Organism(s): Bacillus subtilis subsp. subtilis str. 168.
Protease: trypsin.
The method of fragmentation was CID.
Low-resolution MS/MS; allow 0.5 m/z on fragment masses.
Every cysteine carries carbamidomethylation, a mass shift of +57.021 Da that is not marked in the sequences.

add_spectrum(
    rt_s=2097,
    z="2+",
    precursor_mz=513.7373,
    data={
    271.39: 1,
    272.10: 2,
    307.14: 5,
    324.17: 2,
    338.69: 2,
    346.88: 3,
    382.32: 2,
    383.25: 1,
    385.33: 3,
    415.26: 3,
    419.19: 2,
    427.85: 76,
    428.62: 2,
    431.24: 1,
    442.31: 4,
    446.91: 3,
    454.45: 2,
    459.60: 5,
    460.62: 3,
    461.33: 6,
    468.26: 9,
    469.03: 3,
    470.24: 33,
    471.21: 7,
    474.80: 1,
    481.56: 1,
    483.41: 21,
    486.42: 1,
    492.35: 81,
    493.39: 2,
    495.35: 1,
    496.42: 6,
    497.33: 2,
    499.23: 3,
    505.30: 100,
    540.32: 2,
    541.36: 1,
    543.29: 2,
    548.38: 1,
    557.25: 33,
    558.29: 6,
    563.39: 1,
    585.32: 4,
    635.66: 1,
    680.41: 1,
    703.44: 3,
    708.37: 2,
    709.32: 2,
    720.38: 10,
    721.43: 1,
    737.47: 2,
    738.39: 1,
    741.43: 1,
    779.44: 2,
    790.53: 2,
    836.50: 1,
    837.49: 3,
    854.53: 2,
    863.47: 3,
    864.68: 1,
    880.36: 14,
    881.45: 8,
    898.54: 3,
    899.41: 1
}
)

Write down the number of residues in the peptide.
Its length is 7 residues.

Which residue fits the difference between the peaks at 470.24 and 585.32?
They sit 115.08 apart, and that matches aspartate (D) (residue mass 115.03).

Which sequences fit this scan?
(+43.01)-ELRDYCK
How sure: 90%

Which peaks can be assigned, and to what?
427.85 y6^2, 470.24 y3, 557.25 b4, 880.36 b6, 720.38 b5, 881.45 b6 isotope, 471.21 y3 isotope, 558.29 b4 isotope, 307.14 y2, 585.32 y4, 442.31 b3, 837.49 y6-NH3, 540.32 b4-NH3, 721.43 b5 isotope

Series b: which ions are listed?
b3, b4, b5 and b6.

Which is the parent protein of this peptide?
Glyoxal reductase (yvgN, O32210), residues 174 to 180.

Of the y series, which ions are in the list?
y2, y3, y4 and y6.